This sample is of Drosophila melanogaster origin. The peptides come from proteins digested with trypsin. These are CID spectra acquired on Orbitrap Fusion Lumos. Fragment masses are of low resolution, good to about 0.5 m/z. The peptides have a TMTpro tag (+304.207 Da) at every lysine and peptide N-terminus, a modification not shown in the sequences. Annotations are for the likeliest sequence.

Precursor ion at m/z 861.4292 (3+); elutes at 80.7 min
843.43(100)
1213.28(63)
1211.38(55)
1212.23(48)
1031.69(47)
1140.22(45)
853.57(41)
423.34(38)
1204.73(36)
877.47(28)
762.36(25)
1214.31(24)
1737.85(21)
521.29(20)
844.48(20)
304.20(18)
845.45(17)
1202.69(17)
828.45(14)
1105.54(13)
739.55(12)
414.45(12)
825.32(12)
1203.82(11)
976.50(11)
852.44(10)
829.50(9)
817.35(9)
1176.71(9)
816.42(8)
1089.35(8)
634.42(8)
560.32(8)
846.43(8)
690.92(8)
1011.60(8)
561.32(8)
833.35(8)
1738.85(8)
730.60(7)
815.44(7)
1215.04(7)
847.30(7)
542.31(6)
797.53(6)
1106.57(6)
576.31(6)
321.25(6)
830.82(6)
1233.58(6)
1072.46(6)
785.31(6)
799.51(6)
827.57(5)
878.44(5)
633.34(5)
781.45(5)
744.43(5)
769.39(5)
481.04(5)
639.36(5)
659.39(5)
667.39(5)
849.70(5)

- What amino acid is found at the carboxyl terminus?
  Arginine, R.

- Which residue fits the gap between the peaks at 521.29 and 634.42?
  The gap is 113.13, which matches leucine or isoleucine (L/I), residue mass 113.08.

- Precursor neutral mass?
  The calculation (m/z − 1.00728) × 3 returns 2581.266 Da.

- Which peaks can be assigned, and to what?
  {"1031.69": "y16++", "1140.22": "b16++", "853.57": "y13++", "423.34": "y6++", "1204.73": "b17++", "877.47": "b5", "762.36": "b4", "1737.85": "b12", "521.29": "b2", "304.20": "y2", "845.45": "y6", "1202.69": "y9", "828.45": "y6-NH3", "1105.54": "b7", "739.55": "y11++", "1203.82": "y9 isotope", "976.50": "b6", "829.50": "y6-NH3 isotope", "1089.35": "y8 or y17++", "634.42": "b3", "846.43": "y6 isotope", "690.92": "b9++", "1011.60": "b14++", "1738.85": "b12 isotope", "1106.57": "b7 isotope", "1233.58": "b8", "1072.46": "y8-NH3", "878.44": "b5 isotope", "744.43": "b4-H2O"}

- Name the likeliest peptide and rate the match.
  TDIQDVEQFLEDQRQEER
P(correct): 99%